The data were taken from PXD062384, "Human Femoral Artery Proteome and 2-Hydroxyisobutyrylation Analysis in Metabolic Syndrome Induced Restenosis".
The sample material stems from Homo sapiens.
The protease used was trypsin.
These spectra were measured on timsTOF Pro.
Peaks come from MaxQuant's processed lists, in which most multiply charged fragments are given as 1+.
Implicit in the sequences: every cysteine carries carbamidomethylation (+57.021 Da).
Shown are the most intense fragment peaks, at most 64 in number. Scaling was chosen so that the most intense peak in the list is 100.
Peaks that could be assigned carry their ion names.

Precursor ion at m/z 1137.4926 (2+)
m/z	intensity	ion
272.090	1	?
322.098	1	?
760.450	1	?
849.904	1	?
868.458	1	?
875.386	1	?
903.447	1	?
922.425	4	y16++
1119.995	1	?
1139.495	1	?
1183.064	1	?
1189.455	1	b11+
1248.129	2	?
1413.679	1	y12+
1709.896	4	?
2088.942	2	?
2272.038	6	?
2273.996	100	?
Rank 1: GEDEDEVSEAQETPDHAIFR (prob. 60%)
Precursor neutral mass: 2272.971 Da